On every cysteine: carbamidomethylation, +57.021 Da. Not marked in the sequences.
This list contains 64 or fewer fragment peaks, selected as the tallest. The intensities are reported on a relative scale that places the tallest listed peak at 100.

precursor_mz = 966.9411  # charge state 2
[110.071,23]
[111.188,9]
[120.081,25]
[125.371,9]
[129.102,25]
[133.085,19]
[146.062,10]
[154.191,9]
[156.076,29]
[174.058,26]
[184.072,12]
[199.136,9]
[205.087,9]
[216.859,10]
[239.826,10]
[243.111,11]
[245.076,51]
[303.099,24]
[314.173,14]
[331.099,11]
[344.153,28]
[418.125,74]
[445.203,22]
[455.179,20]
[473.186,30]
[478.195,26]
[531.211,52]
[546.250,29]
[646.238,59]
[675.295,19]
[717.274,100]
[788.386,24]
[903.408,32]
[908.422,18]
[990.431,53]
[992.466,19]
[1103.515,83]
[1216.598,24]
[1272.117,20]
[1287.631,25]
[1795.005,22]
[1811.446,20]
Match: [+42.0106]-MEDLDALLSDLETTTSH - near certain
Mods: acetylation on the N-terminus
Chemical formula: C80H129N19O34S
Calculated mass: 1931.8670 Da
Explained intensity: 72%
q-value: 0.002
Protein: Transforming growth factor beta-1-induced transcript 1 protein (TGFB1I1, O43294)
Position in protein: 1-17
Species: Homo sapiens
Order taken from the database: none
Fragment assignments:
717.274	b6
1103.515	y10
418.125	b3
646.238	b5
990.431	y9
531.211	b4
245.076	int ED
903.408	y8
473.186	int EDLD
156.076	y1
546.250	y5
344.153	y3
174.058	b1
1287.631	y12
788.386	y7
1216.598	y11
303.099	b2
110.071	immonium H
445.203	y4
675.295	y6
243.111	y2
146.062	a1

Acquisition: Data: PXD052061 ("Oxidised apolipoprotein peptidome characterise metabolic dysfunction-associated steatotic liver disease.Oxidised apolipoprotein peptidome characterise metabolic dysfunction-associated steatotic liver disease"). The sample under study is from Homo sapiens. Serum from patients with biopsy-confirmed metabolic dysfunction-associated steatotic liver disease (MASLD) and matched healthy controls was profiled by untargeted low molecular weight proteomics and peptidomics. The goal was to find circulating peptides, especially oxidised apolipoprotein fragments, that distinguish MASLD from controls and relate to disease stage and metabolic features. Sample details: material: serum. No protease was added before measurement. Acquired on Q Exactive.